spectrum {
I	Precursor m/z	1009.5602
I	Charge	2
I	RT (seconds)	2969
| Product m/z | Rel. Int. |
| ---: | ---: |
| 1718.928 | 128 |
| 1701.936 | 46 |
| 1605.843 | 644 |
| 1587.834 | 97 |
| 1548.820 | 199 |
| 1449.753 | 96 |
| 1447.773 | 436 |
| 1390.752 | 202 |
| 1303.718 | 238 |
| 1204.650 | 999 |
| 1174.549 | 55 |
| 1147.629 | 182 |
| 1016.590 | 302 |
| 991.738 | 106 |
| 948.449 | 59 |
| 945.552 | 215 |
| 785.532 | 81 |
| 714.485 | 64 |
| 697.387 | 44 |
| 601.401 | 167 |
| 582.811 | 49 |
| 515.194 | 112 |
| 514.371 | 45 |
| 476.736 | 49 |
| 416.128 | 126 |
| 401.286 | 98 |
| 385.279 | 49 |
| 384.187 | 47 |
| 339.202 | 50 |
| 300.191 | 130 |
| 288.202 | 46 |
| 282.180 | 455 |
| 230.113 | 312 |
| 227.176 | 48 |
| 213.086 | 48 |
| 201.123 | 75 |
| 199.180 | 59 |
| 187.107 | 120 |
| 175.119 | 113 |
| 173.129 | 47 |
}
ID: VSIIGTGSVGMAC(cam)AISILLR [99%]
Modifications: carbamidomethylation on C13 | Theoretical neutral mass: 2017.1064 Da | Matched intensity: 80% | Backbone bonds with an ion: 17 of 19 | Precursor neutral mass: 2017.106 Da | Residues the ladder does not order: V1-S2, C13-A14
Ion assignments:
173.129  int SI-CO
175.119  y1
187.107  b2
199.180  int II-CO
201.123  int SI
227.176  int II
282.180  b3-H2O
288.202  y2
300.191  b3
401.286  y3
514.371  y4
601.401  y5
697.387  b8-H2O
714.485  y6
945.552  y8
1016.590  y9
1147.629  y10
1204.650  y11
1303.718  y12
1390.752  y13
1447.773  y14
1548.820  y15
1587.834  y16-H2O
1605.843  y16
1718.928  y17

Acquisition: Organism: Mustela nigripes. Experimental condition: material: semen (pooled by diet group); method: C18 nanoLC 60 min, Orbitrap Exploris 480, data-dependent acquisition. Digestion protease: trypsin.